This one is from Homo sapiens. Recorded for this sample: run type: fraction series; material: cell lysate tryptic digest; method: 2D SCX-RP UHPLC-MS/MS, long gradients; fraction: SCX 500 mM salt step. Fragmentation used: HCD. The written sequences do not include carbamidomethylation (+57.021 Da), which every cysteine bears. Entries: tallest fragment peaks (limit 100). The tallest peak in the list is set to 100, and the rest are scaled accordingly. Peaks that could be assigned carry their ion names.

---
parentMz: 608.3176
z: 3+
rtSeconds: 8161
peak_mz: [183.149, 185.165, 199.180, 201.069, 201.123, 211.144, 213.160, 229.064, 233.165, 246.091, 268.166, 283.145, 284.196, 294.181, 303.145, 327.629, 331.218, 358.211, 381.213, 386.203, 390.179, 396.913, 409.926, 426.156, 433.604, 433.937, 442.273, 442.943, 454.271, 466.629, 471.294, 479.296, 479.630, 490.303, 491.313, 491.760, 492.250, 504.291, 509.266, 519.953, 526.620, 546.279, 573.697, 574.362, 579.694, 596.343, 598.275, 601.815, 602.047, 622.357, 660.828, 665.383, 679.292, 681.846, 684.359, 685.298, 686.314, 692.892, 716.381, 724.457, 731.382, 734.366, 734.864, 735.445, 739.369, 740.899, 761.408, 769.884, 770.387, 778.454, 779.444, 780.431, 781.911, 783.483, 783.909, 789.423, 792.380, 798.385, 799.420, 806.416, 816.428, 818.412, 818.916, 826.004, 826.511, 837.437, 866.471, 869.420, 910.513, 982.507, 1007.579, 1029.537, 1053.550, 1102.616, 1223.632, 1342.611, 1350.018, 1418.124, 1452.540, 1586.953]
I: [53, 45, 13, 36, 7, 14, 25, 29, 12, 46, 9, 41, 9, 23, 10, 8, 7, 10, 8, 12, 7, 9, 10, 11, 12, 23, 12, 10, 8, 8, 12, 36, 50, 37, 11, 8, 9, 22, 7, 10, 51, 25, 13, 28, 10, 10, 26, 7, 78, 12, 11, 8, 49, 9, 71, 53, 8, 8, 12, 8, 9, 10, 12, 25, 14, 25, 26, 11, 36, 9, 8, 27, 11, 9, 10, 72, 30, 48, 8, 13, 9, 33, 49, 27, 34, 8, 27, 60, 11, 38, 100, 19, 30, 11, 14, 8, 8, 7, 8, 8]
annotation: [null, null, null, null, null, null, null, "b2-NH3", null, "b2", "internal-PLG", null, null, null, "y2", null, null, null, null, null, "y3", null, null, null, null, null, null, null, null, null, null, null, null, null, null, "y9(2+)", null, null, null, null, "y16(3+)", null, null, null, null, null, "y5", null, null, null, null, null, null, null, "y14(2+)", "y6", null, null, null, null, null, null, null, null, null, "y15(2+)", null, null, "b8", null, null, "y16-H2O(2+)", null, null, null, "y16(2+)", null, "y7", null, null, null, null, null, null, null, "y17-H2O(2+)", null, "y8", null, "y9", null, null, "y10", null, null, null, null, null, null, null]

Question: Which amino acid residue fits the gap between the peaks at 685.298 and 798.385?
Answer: The distance between the peaks is 113.087, which fits the residue mass of leucine or isoleucine (L/I), 113.084.

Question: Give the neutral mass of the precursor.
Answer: The neutral mass is 1821.931 Da, from (m/z − 1.00728) × 3.

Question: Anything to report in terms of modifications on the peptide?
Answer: The answer is no.

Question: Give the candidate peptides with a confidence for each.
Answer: MNPLGSGLALAISHASHF (99%)